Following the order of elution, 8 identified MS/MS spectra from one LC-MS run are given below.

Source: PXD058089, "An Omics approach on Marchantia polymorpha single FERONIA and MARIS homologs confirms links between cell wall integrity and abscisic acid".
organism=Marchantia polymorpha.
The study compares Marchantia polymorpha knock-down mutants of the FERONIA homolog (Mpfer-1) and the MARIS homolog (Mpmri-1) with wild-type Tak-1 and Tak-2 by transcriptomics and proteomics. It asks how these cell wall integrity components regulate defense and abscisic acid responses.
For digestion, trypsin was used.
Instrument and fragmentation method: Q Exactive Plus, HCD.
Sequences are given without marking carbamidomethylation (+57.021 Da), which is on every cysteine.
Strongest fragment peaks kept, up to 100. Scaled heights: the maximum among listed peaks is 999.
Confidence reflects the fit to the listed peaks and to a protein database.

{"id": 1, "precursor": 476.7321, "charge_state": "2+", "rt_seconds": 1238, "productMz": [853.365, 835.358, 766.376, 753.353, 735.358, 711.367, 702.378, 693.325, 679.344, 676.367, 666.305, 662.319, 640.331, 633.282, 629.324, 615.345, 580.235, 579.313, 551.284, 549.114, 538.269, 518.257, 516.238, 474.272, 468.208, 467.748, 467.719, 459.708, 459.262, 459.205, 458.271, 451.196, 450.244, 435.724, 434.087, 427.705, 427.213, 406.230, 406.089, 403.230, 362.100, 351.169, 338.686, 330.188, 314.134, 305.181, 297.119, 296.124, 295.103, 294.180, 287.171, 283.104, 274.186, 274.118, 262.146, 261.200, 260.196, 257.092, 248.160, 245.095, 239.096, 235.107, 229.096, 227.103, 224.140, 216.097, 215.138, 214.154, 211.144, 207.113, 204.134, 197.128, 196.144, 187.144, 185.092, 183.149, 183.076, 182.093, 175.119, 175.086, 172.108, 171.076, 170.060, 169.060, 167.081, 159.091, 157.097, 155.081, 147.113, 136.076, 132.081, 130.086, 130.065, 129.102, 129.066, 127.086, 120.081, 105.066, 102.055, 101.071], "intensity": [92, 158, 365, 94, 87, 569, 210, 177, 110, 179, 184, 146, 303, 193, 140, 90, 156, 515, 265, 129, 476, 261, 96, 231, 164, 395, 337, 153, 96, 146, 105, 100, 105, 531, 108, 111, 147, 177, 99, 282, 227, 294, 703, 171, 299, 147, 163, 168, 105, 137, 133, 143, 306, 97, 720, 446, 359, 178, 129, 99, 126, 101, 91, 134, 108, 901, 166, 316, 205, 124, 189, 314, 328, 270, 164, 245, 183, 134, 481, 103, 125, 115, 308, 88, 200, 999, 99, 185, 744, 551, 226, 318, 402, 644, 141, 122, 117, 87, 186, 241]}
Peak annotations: 147.11: y1+, 204.13: y2+, 351.17: y3+, 551.28: y5+, 679.34: y6+, 766.38: y7+, 274.12: b2+, 129.10: y1-H2O+, 130.09: y1-NH3+, 287.17: y3-CH4SO+, 615.35: y6-CH4SO+, 662.32: y6-NH3+, 702.38: y7-CH4SO+, 101.07: Imm-Q, 159.09: Imm-W
First choice: WSQTVM[Oxidation]GK, almost certain
Bonds covered: 6 of 7

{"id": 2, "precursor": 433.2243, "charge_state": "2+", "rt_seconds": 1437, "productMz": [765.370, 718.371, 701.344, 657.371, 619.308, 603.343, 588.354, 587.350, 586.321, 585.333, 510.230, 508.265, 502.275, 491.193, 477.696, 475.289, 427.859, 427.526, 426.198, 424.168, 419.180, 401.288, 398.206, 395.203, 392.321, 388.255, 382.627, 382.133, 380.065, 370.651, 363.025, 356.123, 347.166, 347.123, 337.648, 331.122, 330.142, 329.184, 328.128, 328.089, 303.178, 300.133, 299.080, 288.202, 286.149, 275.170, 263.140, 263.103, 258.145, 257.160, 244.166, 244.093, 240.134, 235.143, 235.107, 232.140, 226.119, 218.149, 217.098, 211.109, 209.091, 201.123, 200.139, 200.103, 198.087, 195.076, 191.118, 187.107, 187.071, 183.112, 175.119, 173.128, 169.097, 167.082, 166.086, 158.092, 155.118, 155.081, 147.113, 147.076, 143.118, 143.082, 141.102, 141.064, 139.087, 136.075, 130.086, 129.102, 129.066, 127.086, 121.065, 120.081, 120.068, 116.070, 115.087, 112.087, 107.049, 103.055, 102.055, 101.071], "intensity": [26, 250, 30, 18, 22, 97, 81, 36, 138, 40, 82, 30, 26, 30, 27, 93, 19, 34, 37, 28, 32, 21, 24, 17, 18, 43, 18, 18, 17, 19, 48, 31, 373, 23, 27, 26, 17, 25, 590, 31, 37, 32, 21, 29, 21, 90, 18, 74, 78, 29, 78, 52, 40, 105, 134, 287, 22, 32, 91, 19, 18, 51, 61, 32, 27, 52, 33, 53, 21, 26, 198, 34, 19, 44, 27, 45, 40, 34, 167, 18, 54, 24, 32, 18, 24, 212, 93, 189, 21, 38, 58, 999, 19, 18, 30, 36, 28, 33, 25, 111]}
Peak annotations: 147.11: y1+, 275.17: y2+, 388.26: y3+, 475.29: y4+, 603.34: y5+, 718.37: y6+, 263.10: b2+, 129.10: y1-H2O+, 130.09: y1-NH3+, 257.16: y2-H2O+, 258.15: y2-NH3+, 585.33: y5-H2O+, 586.32: y5-NH3+, 701.34: y6-NH3+, 235.11: a2+, 329.18: internal QSL, 331.12: internal DQS, 101.07: Imm-Q, 120.08: Imm-F
First choice: FDQSLQK, almost certain
Bonds covered: 6 of 6

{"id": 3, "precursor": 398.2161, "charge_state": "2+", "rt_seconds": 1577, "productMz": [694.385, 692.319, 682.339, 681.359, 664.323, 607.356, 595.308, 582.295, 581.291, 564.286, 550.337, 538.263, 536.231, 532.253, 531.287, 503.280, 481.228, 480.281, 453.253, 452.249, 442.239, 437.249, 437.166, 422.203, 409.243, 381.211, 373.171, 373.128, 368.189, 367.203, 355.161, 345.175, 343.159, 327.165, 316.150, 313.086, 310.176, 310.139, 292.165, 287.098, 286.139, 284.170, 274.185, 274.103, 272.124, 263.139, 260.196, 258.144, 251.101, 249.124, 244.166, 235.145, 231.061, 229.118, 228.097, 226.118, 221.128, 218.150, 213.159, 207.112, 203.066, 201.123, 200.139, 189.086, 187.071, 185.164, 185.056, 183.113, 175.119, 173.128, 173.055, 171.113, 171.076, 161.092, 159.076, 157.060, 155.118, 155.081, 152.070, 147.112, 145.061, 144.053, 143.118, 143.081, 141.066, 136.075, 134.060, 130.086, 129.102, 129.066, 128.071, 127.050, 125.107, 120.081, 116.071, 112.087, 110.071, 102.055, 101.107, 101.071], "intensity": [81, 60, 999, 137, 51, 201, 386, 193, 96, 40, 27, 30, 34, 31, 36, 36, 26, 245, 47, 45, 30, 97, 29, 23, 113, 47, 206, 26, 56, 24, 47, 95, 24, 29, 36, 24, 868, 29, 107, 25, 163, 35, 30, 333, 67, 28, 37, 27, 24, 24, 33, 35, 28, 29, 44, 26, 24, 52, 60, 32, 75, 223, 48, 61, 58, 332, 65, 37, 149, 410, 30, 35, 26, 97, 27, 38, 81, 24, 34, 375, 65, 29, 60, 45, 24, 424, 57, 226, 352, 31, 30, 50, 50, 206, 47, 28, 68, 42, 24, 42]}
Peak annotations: 147.11: y1+, 310.18: y2+, 480.28: y4+, 595.31: y5+, 682.34: y6+, 201.12: b2+, 316.15: b3+, 373.17: b4+, 129.10: y1-H2O+, 130.09: y1-NH3+, 292.17: y2-H2O+, 664.32: y6-H2O+, 183.11: b2-H2O+, 355.16: b4-H2O+, 173.13: a2+, 345.18: a4+, 143.12: internal GL-CO, 145.06: internal DG-CO, 171.11: internal GL, 173.06: internal DG, 185.06: internal SD-H2O, 203.07: internal SD, 286.14: internal DGL, 101.11: Imm-K, 136.08: Imm-Y
First choice: ISDGLYK, almost certain
Bonds covered: 6 of 6

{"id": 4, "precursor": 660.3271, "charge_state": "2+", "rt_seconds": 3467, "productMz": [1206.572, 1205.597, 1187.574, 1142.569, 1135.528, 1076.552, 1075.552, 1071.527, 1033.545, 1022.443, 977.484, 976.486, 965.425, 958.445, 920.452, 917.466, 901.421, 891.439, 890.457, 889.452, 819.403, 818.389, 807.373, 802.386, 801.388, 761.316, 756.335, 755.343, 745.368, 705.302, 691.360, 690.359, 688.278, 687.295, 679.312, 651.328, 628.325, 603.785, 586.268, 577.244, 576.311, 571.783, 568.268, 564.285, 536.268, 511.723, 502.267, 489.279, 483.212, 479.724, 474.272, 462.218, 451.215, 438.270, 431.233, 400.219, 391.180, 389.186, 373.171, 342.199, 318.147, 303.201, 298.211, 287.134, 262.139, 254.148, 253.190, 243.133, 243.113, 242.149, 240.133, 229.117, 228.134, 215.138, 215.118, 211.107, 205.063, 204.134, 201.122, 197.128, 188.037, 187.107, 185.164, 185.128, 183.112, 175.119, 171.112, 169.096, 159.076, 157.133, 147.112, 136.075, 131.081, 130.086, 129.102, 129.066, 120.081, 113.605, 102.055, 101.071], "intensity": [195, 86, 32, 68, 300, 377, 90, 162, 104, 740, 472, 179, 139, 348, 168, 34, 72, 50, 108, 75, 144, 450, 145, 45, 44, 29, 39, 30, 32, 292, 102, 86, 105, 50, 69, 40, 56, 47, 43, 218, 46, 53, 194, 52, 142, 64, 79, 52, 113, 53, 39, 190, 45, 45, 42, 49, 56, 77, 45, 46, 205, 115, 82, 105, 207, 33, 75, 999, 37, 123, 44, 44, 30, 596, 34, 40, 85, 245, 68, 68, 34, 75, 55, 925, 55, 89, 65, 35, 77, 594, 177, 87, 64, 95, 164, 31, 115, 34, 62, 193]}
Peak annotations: 147.11: y1+, 262.14: y2+, 391.18: y3+, 462.22: y4+, 577.24: y5+, 705.30: y6+, 818.39: y7+, 965.43: y8+, 483.21: y8++, 1022.44: y9+, 511.72: y9++, 1135.53: y10+, 568.27: y10++, 1206.57: y11+, 603.79: y11++, 185.13: b2+, 298.21: b3+, 502.27: b5+, 129.10: y1-H2O+, 130.09: y1-NH3+, 373.17: y3-H2O+, 687.30: y6-H2O+, 688.28: y6-NH3+, 901.42: y8-CH4SO+, 451.22: y8-CH4SO++, 958.45: y9-CH4SO+, 479.72: y9-CH4SO++, 1071.53: y10-CH4SO+, 536.27: y10-CH4SO++, 1142.57: y11-CH4SO+, 571.78: y11-CH4SO++, 438.27: b5-CH4SO+, 157.13: a2+, 474.27: a5+, 651.33: precursor-H2O++, 242.15: internal ALG, 318.15: internal LGM[Oxidation], 389.19: internal M[Oxidation]IQ, 431.23: internal LGM[Oxidation]I, 101.07: Imm-Q, 102.06: Imm-E
First choice: IALGM[Oxidation]IQDAEDK, almost certain
Bonds covered: 11 of 11
Apparently also in the isolation window: IEVSAQNSWVGK/2 at m/z 659.34, with 204.13: y2+, 243.13: b2+, 303.20: y3+, 342.20: b3+, 489.28: y4+, 576.31: y5+, 628.33: b6+, 690.36: y6+, 889.45: y8+, 976.49: y9+, 1075.55: y10+

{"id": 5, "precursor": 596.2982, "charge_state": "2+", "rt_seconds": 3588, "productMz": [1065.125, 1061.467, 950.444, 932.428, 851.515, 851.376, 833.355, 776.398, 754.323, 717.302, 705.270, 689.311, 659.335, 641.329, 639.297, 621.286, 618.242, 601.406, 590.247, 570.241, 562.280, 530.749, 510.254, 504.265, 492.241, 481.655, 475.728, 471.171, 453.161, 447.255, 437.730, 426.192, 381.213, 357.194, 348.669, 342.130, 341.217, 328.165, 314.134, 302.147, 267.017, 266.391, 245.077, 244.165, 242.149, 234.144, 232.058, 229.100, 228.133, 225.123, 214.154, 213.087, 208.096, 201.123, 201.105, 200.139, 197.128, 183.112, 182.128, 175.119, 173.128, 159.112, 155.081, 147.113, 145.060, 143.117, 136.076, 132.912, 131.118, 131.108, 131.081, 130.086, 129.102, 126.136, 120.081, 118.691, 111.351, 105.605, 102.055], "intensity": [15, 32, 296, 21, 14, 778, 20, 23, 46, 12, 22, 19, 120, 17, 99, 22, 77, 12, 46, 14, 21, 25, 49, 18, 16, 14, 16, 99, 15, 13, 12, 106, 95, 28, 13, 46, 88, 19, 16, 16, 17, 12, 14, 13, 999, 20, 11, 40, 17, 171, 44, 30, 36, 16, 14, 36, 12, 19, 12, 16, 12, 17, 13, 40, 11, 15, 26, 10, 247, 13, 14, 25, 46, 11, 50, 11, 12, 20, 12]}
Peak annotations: 147.11: y1+, 234.14: y2+, 381.21: y3+, 510.25: y4+, 639.30: y5+, 754.32: y6+, 851.38: y7+, 426.19: y7++, 950.44: y8+, 475.73: y8++, 242.15: b2+, 341.22: b3+, 129.10: y1-H2O+, 130.09: y1-NH3+, 492.24: y4-H2O+, 621.29: y5-H2O+, 932.43: y8-H2O+, 1061.47: y9-NH3+, 530.75: y9-H2O++, 225.12: b2-NH3+, 214.15: a2+, 197.13: internal VP, 200.14: internal QV-CO, 213.09: internal PD, 228.13: internal QV, 245.08: internal DE, 342.13: internal PDE, 471.17: internal PDEE, 618.24: internal PDEEF, 705.27: internal PDEEFS, 102.06: Imm-E, 120.08: Imm-F
First choice: LQVPDEEFSK, almost certain
Bonds covered: 8 of 9

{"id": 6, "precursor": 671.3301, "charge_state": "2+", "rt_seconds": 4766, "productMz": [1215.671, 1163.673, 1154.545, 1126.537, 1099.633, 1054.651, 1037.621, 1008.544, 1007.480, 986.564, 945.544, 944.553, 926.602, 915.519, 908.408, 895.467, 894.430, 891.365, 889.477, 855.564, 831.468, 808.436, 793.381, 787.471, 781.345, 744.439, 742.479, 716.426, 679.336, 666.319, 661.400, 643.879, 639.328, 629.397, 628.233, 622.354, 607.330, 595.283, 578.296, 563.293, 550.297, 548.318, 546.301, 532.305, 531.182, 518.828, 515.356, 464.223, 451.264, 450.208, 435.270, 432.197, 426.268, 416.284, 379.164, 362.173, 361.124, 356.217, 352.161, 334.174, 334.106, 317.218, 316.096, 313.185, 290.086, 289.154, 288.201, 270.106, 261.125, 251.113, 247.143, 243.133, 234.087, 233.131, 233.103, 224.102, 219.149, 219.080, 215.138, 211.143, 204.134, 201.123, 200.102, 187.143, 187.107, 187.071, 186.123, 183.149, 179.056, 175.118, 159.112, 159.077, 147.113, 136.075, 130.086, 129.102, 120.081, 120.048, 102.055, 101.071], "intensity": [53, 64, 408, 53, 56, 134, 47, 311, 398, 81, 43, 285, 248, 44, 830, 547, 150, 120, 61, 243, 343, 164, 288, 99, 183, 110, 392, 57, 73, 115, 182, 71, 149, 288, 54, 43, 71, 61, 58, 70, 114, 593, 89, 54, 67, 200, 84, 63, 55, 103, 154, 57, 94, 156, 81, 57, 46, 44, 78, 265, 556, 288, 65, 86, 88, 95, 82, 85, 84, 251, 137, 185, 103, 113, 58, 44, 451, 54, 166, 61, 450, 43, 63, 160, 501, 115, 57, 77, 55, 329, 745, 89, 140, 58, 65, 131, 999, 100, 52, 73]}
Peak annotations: 175.12: y1+, 288.20: y2+, 451.26: y3+, 548.32: y4+, 661.40: y5+, 808.44: y6+, 895.47: y7+, 1008.54: y8+, 578.30: y9++, 187.07: b2+, 334.11: b3+, 744.44: y6-CH4SO+, 831.47: y7-CH4SO+, 944.55: y8-CH4SO+, 546.30: y9-CH4SO++, 270.11: b3-CH4SO+, 316.10: b3-H2O+, 159.08: a2+, 639.33: precursor-CH4SO++, 136.08: Imm-Y
First choice: DAM[Oxidation]LSM[Oxidation]LPYLR, almost certain
Bonds covered: 9 of 10
Apparently also in the isolation window: DYHDPPPSPLIDASEFGR/3 at m/z 671.65, with 531.18: b4+, 595.28: y5+, 628.23: b5+, 666.32: y6+, 781.35: y7+, 894.43: y8+

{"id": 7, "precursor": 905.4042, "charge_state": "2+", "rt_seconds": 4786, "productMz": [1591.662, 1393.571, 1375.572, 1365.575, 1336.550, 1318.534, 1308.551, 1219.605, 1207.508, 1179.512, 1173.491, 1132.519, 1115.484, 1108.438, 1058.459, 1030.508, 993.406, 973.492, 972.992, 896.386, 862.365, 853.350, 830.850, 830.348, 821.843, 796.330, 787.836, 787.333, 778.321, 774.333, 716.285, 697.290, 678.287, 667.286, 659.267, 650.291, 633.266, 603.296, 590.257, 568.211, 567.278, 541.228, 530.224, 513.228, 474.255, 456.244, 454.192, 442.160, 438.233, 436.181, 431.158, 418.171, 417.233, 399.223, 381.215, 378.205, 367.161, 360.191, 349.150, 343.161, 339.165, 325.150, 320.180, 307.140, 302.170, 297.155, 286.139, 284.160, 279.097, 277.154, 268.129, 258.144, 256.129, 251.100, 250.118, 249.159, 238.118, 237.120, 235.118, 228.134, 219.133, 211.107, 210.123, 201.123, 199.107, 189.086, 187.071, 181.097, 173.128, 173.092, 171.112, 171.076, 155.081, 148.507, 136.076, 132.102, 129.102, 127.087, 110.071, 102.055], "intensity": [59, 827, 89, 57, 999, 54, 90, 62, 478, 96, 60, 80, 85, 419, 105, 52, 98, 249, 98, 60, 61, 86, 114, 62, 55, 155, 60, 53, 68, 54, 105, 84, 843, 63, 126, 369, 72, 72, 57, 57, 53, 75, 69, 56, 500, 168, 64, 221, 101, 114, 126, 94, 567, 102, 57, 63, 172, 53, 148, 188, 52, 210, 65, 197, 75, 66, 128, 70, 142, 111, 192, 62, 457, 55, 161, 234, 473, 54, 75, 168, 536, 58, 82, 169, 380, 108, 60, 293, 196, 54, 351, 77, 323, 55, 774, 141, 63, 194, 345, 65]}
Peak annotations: 132.10: y1+, 219.13: y2+, 320.18: y3+, 417.23: y4+, 474.26: y5+, 603.30: y6+, 1132.52: y11+, 279.10: b2+, 442.16: b3+, 541.23: b4+, 678.29: b5+, 862.37: b7+, 993.41: b8+, 1108.44: b9+, 1207.51: b10+, 1336.55: b11+, 1393.57: b12+, 697.29: b12++, 1591.66: b14+, 201.12: y2-H2O+, 302.17: y3-H2O+, 399.22: y4-H2O+, 456.24: y5-H2O+, 1318.53: b11-H2O+, 1375.57: b12-H2O+, 787.33: b14-H2O++, 830.85: b15-H2O++, 251.10: a2+, 650.29: a5+, 1179.51: a10+, 1308.55: a11+, 1365.58: a12+, 127.09: internal GP-CO, 155.08: internal GP, 171.08: internal TS-H2O, 171.11: internal PT-CO, 181.10: internal PT-H2O, 187.07: internal EG, 189.09: internal TS, 199.11: internal PT, 235.12: internal HP, 238.12: internal GPT-H2O, 256.13: internal GPT, 268.13: internal VEG-H2O, 286.14: internal VEG, 343.16: internal GPTS, 431.16: internal PSMD, 530.22: internal PSMDV, 659.27: internal PSMDVE, 102.06: Imm-E, 110.07: Imm-H, 136.08: Imm-Y, 787.84: b14-H2O++ M+1
First choice: YDYVHPSMDVEGPTSI, almost certain
Bonds covered: 13 of 15

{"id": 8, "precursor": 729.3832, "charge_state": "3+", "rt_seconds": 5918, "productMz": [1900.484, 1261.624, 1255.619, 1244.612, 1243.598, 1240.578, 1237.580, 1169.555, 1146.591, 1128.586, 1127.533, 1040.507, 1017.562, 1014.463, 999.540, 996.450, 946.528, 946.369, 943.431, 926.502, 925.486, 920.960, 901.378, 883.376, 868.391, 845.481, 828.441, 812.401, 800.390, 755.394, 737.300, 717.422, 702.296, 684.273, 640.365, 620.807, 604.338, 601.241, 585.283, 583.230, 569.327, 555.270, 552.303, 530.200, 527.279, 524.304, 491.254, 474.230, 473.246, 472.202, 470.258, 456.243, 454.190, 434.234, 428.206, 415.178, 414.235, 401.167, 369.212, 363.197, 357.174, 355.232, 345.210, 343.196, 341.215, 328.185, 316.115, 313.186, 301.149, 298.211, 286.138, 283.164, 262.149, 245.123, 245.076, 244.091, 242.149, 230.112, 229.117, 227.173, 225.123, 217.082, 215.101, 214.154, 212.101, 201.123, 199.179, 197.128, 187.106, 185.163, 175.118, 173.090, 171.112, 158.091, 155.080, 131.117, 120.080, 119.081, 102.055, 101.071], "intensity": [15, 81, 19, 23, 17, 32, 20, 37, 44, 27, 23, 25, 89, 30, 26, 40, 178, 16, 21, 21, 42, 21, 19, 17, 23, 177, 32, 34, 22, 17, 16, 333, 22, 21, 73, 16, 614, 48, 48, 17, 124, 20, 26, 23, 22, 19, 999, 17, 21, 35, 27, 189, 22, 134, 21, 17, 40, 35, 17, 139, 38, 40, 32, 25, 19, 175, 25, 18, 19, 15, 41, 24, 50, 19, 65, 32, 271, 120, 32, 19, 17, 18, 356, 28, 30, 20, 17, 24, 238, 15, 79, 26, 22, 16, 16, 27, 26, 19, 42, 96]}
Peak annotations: 175.12: y1+, 262.15: y2+, 363.20: y3+, 434.23: y4+, 491.25: y5+, 604.34: y6+, 717.42: y7+, 845.48: y8+, 946.53: y9+, 1017.56: y10+, 1146.59: y11+, 1261.62: y12+, 215.10: b2+, 328.19: b3+, 456.24: b4+, 569.33: b5+, 640.37: b6+, 755.39: b7+, 812.40: b8+, 925.49: b9+, 1040.51: b10+, 1169.56: b11+, 158.09: y1-NH3+, 245.12: y2-NH3+, 473.25: y5-H2O+, 474.23: y5-NH3+, 414.24: y8-H2O++, 999.54: y10-H2O+, 1128.59: y11-H2O+, 1244.61: y12-NH3+, 800.39: y16-H2O++, 920.96: y18-H2O++, 552.30: b5-NH3+, 187.11: a2+, 155.08: internal AT-H2O, 171.11: internal GL, 173.09: internal AT, 199.18: internal LL-CO, 201.12: internal LD-CO, 212.10: internal TQ-H2O, 214.15: internal LQ-CO, 217.08: internal DE-CO, 227.17: internal LL, 229.12: internal LD, 230.11: internal TQ, 242.15: internal LQ, 244.09: internal ADG, 245.08: internal DE, 286.14: internal DGL, 301.15: internal ATQ, 313.19: internal QLA, 316.12: internal DEA, 341.22: internal VLQ, 343.20: internal TQL, 355.23: internal LQL, 357.17: internal LADG, 401.17: internal DGLD, 415.18: internal GLDE, 101.07: Imm-Q, 102.06: Imm-E
First choice: DVLQLADGLDEATQLLGATSR, almost certain
Bonds covered: 19 of 20